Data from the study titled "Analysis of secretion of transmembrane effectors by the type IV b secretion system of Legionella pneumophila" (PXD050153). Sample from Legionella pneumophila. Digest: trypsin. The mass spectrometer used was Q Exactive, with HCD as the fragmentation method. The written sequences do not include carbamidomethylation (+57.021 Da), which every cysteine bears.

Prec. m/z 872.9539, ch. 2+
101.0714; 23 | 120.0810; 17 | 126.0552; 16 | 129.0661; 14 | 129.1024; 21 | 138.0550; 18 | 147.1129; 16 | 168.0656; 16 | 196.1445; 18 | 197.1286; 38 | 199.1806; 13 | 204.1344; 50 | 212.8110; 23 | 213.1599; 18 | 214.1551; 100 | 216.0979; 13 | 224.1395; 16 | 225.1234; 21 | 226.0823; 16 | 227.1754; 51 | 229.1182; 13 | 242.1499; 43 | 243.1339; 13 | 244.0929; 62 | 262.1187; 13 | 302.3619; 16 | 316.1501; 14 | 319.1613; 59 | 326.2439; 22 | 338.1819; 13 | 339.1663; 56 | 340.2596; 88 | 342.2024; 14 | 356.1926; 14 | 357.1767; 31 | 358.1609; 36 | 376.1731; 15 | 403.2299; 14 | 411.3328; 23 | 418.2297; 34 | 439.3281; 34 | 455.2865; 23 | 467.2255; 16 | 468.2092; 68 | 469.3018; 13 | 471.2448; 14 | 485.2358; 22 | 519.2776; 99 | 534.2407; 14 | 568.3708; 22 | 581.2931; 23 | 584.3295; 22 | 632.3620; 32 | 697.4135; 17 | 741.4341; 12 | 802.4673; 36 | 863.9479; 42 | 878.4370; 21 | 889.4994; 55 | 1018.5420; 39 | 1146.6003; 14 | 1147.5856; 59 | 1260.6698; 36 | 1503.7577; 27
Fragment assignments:
101.0714,a1
129.1024,y1-18
147.1129,y1
199.1806,int. LI-28
204.1344,y2
214.1551,a2
216.0979,int. NE-28
224.1395,b2-18
225.1234,b2-17
226.0823,int. NE-18
227.1754,int. LI
242.1499,b2
243.1339,int. EL
244.0929,int. NE
316.1501,int. TVD
319.1613,y3
338.1819,b3-18
339.1663,b3-17
356.1926,b3
357.1767,int. INE
418.2297,y4
467.2255,b4-18
468.2092,b4-17
485.2358,b4
519.2776,y5
581.2931,b5-17
632.3620,y6
802.4673,y8
863.9479,precursor-18^2
889.4994,y9
1018.5420,y10
1147.5856,y11
1260.6698,y12
1503.7577,y14
Sequence: QINELEQ[+0.9840]SGLITVDGK
Posterior probability: 99%
Mods: deamidation on Q7
Molecular formula: C74H125N19O29
Mass error: +2.4 ppm
Share of listed intensity explained: 66%
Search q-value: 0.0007
Precursor neutral mass: 1743.893 Da
Order taken from the database: Q1-I2, G9-L10